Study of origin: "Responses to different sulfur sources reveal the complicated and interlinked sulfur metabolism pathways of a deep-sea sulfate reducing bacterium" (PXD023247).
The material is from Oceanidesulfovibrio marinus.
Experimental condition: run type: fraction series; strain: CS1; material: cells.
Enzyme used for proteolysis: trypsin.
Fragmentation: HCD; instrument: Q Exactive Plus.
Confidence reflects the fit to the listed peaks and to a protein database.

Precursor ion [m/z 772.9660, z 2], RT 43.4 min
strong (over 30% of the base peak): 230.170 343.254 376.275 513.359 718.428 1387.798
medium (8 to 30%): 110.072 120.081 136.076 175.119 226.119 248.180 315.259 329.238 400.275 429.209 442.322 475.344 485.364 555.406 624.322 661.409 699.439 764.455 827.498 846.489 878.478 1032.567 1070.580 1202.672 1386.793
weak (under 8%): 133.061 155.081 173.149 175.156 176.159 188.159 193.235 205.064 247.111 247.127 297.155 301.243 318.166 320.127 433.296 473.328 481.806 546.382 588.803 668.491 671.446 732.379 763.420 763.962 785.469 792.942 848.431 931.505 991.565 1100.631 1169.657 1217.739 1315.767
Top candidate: (tmt)-LGLWQGGEVK(tmt) [near certain]
Modifications: a TMT 6/10/11-plex tag on the N-terminus and a TMT 6/10/11-plex tag on K10
Chemical formula: C66[13C]8H119N15[15N]2O18
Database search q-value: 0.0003
From protein: Translocation protein TolB (DQK91_09460, A0A6P1ZGY7)
Location: 221-230
Protein's organism: Oceanidesulfovibrio marinus
Neutral mass: 1543.917 Da
Peptide ends: one end was not made by the enzyme
Order not shown by the fragments: G7-E8
Explained peaks:
230.170: intact tag
315.259: a1
343.254: b1
376.275: y1
400.275: b2
475.344: y2
485.364: a3
513.359: b3
661.409: y4
671.446: a4
699.439: b4
718.428: y5
763.962: precursor-H2O^2
764.455: precursor-NH3^2
827.498: b5
846.489: y6
1032.567: y7
1070.580: b8
1169.657: b9
1202.672: y9